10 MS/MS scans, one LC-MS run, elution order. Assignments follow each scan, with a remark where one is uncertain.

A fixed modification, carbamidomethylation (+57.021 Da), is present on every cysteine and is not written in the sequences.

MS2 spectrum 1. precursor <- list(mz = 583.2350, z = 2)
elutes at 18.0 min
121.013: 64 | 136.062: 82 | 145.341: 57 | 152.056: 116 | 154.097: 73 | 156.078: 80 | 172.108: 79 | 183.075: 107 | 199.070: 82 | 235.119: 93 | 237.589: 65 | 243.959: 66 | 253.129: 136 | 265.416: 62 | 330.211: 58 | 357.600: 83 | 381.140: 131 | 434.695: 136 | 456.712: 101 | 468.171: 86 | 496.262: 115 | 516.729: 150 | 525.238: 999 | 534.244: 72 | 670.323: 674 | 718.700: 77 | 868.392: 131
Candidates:
* QAS(+79.97)ESSSRPH (confidence 90%)
* QASESS(+79.97)SRPH (confidence 5%)
Assigned peaks (best match):
- 156.078: y1
- 253.129: y2
- 496.262: y4
- 670.323: y6
- 235.119: y2-H2O
- 868.392: y8-H3PO4
- 434.695: y8-H3PO4 2+
- 183.075: b2-NH3
- 456.712: b9-H3PO4 2+
- 172.108: a2
- 534.244: p-H3PO4 2+

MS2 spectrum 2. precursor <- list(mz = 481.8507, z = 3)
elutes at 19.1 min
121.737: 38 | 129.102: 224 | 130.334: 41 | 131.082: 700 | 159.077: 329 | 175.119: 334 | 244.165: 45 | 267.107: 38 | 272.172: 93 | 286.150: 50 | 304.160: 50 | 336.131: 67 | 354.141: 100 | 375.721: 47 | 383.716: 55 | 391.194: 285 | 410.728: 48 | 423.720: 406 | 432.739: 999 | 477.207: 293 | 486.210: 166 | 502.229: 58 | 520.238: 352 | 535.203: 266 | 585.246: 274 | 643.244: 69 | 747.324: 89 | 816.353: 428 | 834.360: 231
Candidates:
* SASEHSS(+79.97)SAESER (confidence 50%)
* SASEHSSS(+79.97)AESER (confidence 40%)
* SASEHS(+79.97)SSAESER (confidence 10%)
Assigned peaks (best match):
- 175.119: y1
- 304.160: y2
- 391.194: y3
- 520.238: y4
- 535.203: y9 2+
- 643.244: y11 2+
- 159.077: b2
- 286.150: y2-H2O
- 502.229: y4-H2O
- 747.324: y7-H3PO4
- 834.360: y8-H3PO4
- 486.210: y9-H3PO4 2+
- 131.082: a2
- 267.107: int EH
- 336.131: int SEH-H2O
- 354.141: int SEH

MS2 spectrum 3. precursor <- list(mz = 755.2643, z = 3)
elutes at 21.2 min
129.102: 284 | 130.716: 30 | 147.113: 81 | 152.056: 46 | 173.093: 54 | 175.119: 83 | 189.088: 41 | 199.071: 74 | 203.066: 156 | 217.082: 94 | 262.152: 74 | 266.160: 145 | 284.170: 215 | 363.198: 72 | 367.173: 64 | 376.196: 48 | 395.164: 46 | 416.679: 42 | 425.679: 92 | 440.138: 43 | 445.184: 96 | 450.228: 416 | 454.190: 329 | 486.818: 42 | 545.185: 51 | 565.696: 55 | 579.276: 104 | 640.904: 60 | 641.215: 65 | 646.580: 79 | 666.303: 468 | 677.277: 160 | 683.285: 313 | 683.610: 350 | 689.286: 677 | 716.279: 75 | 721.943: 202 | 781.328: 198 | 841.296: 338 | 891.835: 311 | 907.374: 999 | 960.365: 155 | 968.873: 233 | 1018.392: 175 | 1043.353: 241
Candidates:
* AEGHSDDESDSEGS(+79.97)DSESTSR (confidence 99%)
Assigned peaks:
- 175.119: y1
- 262.152: y2
- 363.198: y3
- 450.228: y4
- 579.276: y5
- 666.303: y6
- 781.328: y7
- 395.164: b4
- 841.296: b8
- 1043.353: b10
- 565.696: b11 2+
- 425.679: y8-H3PO4 2+
- 907.374: y9-H3PO4
- 454.190: y9-H3PO4 2+
- 173.093: a2
- 367.173: a4
- 189.088: int ST
- 199.071: int ES-H2O
- 203.066: int SD
- 217.082: int ES

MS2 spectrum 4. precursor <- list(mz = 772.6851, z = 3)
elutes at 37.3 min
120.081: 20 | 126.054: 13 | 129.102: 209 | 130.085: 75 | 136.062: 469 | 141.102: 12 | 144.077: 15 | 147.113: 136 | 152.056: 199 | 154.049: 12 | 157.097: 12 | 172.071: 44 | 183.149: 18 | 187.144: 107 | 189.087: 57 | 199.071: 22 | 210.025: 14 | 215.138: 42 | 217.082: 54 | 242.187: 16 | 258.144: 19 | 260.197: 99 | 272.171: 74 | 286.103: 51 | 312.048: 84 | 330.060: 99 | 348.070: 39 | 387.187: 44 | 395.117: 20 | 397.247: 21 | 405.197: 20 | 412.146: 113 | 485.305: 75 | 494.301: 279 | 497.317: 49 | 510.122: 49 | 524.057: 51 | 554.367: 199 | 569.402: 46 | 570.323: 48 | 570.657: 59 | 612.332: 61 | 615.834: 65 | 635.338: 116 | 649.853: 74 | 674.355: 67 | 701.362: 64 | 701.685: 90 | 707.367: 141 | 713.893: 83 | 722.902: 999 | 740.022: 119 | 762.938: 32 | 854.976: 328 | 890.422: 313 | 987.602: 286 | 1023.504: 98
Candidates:
* SES(+79.97)GS(+79.97)PSAGGHSKPPHSPLVLK (confidence 75%)
* S(+79.97)ESGS(+79.97)PSAGGHSKPPHSPLVLK (confidence 10%)
Assigned peaks (best match):
- 147.113: y1
- 260.197: y2
- 569.402: y5
- 397.247: y7 2+
- 987.602: y9
- 494.301: y9 2+
- 762.938: y15 2+
- 854.976: y17 2+
- 217.082: b2
- 129.102: y1-H2O
- 130.085: y1-NH3
- 242.187: y2-H2O
- 199.071: b2-H2O
- 286.103: b3-H3PO4
- 510.122: b5-H3PO4
- 189.087: a2
- 740.022: p-H3PO4 3+

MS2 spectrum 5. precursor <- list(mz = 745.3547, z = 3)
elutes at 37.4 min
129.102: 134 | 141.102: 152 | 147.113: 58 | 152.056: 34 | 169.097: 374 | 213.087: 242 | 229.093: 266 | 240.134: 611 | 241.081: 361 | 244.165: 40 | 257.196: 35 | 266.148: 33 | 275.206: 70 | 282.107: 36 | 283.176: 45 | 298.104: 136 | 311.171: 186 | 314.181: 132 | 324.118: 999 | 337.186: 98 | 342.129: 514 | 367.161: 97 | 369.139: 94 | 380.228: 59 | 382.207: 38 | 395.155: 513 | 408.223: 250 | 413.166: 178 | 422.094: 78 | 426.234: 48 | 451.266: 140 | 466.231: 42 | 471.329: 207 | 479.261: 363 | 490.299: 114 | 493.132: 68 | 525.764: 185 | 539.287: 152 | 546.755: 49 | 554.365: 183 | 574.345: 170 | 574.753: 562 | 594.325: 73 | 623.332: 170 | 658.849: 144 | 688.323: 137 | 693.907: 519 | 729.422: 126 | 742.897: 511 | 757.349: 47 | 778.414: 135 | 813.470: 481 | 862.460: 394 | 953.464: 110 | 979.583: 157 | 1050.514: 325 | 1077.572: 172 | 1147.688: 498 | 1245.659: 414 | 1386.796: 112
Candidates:
* (+42.01)-S(+79.97)ETAPAAPAAPAPAEKT(+79.97)PVKK (confidence 90%)
* (+42.01)-SET(+79.97)APAAPAAPAPAEKT(+79.97)PVKK (confidence 5%)
Assigned peaks (best match):
- 147.113: y1
- 275.206: y2
- 471.329: y4
- 1077.572: y9
- 539.287: y9 2+
- 1245.659: y11
- 623.332: y11 2+
- 658.849: y12 2+
- 742.897: y14 2+
- 778.414: y15 2+
- 862.460: y17 2+
- 129.102: y1-H2O
- 257.196: y2-H2O
- 554.365: y5-H3PO4
- 382.207: y6-NH3 2+
- 979.583: y9-H3PO4
- 490.299: y9-H3PO4 2+
- 1147.688: y11-H3PO4
- 574.345: y11-H3PO4 2+
- 1386.796: y14-H3PO4
- 693.907: y14-H3PO4 2+
- 729.422: y15-H3PO4 2+
- 813.470: y17-H3PO4 2+
- 241.081: b2-H3PO4
- 342.129: b3-H3PO4
- 422.094: b3-H2O
- 413.166: b4-H3PO4
- 493.132: b4-H2O
- 141.102: int AP-CO
- 169.097: int AP
- 240.134: int APA
- 266.148: int PAP
- 311.171: int APAA
- 337.186: int PAAP
- 408.223: int PAAPA
- 426.234: int PAEK
- 466.231: int PAPAE
- 479.261: int PAAPAA
- 594.325: int PAPAEK

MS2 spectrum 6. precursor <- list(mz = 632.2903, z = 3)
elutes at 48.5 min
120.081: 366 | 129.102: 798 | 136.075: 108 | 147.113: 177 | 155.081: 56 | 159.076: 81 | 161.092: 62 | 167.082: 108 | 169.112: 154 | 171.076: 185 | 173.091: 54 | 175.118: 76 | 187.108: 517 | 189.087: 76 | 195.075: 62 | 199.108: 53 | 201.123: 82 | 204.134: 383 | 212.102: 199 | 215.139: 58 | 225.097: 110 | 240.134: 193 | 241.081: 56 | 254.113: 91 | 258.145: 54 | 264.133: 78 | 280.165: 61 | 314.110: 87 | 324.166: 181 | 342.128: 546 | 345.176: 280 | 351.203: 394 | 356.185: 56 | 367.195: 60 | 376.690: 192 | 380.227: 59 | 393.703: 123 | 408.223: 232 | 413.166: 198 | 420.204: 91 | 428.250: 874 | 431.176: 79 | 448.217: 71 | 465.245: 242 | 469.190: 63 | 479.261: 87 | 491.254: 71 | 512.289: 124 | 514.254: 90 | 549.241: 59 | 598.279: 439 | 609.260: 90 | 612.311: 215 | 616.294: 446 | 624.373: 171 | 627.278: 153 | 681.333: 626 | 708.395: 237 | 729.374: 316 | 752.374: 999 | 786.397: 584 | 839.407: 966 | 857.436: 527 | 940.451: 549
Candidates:
* KTDPSSLGATSAS(+79.97)FNFGK (confidence 99%)
Assigned peaks:
- 147.113: y1
- 204.134: y2
- 351.203: y3
- 465.245: y4
- 612.311: y5
- 469.190: y8 2+
- 345.176: b3
- 173.091: b3 2+
- 616.294: b6
- 729.374: b7
- 786.397: b8
- 393.703: b8 2+
- 857.436: b9
- 129.102: y1-H2O
- 187.108: y2-NH3
- 448.217: y4-NH3
- 681.333: y6-H3PO4
- 752.374: y7-H3PO4
- 376.690: y7-H3PO4 2+
- 839.407: y8-H3PO4
- 420.204: y8-H3PO4 2+
- 940.451: y9-H3PO4
- 598.279: b6-H2O
- 356.185: b7-H2O 2+
- 514.254: b11-H2O 2+
- 159.076: int SA
- 161.092: int TS-CO
- 171.076: int TS-H2O
- 189.087: int TS
- 201.123: int SL
- 240.134: int SLG-H2O
- 258.145: int SLG
- 120.081: imm F

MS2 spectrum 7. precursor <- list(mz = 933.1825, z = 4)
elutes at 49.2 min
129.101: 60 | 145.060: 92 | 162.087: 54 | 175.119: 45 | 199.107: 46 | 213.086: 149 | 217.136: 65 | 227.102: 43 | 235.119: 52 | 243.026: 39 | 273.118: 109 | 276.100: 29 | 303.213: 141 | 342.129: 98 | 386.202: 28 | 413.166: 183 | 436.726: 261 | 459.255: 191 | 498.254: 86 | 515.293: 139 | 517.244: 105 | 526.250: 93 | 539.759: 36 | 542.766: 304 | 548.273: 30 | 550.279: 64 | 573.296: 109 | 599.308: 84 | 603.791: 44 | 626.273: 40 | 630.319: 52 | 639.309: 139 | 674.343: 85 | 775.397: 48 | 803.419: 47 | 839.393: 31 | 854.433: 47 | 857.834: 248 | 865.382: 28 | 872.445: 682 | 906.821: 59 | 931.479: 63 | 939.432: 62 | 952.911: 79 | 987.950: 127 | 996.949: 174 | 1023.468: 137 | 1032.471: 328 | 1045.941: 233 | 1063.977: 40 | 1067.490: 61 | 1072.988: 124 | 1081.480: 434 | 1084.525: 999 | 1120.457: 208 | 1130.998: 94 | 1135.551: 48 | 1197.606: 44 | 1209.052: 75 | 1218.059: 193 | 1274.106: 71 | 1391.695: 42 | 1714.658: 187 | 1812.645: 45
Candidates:
* KYTLENKEEGSLS(+79.97)DTEADAVSGQLPDPTTNPSAGK (confidence 40%)
* KYTLENKEEGS(+79.97)LSDTEADAVSGQLPDPTTNPSAGK (confidence 35%)
* KYTLENKEEGSLSDT(+79.97)EADAVSGQLPDPTTNPSAGK (confidence 10%)
Assigned peaks (best match):
- 459.255: y5
- 573.296: y6
- 674.343: y7
- 775.397: y8
- 872.445: y9
- 436.726: y9 2+
- 1084.525: y11
- 542.766: y11 2+
- 1197.606: y12
- 599.308: y12 2+
- 1135.551: b9
- 952.911: b16 2+
- 1045.941: b18 2+
- 1130.998: b20 2+
- 129.101: y1-H2O
- 854.433: y9-H2O
- 1067.490: y11-NH3
- 839.393: b15-H3PO4 2+
- 939.432: b17-H3PO4 2+
- 996.949: b18-H3PO4 2+
- 1218.059: b23-H3PO4 2+
- 145.060: int GS
- 199.107: int PT
- 213.086: int PD
- 273.118: int SGQ
- 386.202: int SGQL
- 626.273: int PDPTTN

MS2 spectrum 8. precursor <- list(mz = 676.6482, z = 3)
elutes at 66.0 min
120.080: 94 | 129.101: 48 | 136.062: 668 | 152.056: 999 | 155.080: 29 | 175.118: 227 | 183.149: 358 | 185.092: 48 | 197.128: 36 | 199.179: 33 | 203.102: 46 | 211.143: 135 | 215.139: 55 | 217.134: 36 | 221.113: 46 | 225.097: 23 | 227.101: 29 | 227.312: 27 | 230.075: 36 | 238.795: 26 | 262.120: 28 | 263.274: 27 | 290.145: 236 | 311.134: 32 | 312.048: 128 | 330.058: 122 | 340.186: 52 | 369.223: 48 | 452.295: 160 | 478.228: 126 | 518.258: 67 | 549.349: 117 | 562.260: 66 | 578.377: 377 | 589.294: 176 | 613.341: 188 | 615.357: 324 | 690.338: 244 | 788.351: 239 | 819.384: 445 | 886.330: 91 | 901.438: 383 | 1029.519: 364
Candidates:
* SPGS(+79.97)PPGPELPIETALDDR (confidence 80%)
* S(+79.97)PGSPPGPELPIETALDDR (confidence 15%)
Assigned peaks (best match):
- 175.118: y1
- 290.145: y2
- 518.258: y4
- 589.294: y5
- 690.338: y6
- 819.384: y7
- 1029.519: y9
- 185.092: b2
- 886.330: b9
- 311.134: b4-H3PO4
- 562.260: b7-H3PO4
- 788.351: b9-H3PO4
- 901.438: b10-H3PO4
- 340.186: int PEL
- 478.228: int PPGPE

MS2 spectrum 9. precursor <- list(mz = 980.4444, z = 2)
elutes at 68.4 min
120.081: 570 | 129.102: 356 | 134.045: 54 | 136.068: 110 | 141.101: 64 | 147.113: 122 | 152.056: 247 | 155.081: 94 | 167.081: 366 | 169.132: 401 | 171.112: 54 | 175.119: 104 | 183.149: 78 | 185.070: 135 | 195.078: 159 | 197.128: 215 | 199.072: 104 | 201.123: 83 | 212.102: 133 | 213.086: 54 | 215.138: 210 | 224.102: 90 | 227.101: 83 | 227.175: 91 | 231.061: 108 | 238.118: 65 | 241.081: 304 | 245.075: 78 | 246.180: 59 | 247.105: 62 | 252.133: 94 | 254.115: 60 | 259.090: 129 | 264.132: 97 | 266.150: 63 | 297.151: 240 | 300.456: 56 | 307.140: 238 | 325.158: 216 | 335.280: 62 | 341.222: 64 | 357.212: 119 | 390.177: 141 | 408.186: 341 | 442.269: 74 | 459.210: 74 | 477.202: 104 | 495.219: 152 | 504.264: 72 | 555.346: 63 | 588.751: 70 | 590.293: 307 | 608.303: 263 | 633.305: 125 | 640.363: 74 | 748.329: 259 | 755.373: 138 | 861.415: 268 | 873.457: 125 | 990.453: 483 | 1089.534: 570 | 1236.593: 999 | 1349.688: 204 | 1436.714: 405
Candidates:
* SS(+79.97)PATSLFVELDEEEVK (confidence 60%)
* S(+79.97)SPATSLFVELDEEEVK (confidence 35%)
Assigned peaks (best match):
- 147.113: y1
- 246.180: y2
- 504.264: y4
- 633.305: y5
- 748.329: y6
- 861.415: y7
- 990.453: y8
- 1089.534: y9
- 1236.593: y10
- 1349.688: y11
- 1436.714: y12
- 129.102: y1-H2O
- 357.212: y3-H2O
- 254.115: b3-H3PO4
- 120.081: imm F

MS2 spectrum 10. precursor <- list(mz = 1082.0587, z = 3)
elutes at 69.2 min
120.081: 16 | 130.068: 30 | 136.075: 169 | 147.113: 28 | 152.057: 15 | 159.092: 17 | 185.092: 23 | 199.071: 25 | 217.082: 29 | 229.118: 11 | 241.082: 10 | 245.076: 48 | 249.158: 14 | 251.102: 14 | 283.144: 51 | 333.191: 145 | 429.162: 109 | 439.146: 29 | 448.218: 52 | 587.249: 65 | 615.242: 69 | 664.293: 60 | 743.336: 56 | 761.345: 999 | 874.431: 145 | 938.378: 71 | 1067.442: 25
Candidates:
* YFDTNS(+79.97)EVEEES(+79.97)EEDEDYIPSEDWK (confidence 30%)
* YFDTNS(+79.97)EVEEESEEDEDY(+79.97)IPSEDWK (confidence 20%)
* YFDT(+79.97)NSEVEEES(+79.97)EEDEDYIPSEDWK (confidence 15%)
* YFDT(+79.97)NSEVEEESEEDEDY(+79.97)IPSEDWK (confidence 10%)
Assigned peaks (best match):
- 147.113: y1
- 333.191: y2
- 448.218: y3
- 664.293: y5
- 761.345: y6
- 874.431: y7
- 743.336: y6-H2O
- 283.144: a2
- 185.092: int PS
- 199.071: int DT-H2O
- 217.082: int DT
- 229.118: int EV
- 245.076: int ED
- 429.162: int PSED
- 615.242: int PSEDW
- 120.081: imm F
- 136.075: imm Y
- 159.092: imm W

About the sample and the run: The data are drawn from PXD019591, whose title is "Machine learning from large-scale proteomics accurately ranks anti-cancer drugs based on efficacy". The sample comes from Homo sapiens. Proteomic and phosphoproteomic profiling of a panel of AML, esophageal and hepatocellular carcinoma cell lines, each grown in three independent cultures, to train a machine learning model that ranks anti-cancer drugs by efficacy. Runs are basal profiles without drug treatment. Experimental condition: material: cancer cell line. Proteolysis: trypsin. Data acquired on Q Exactive Plus.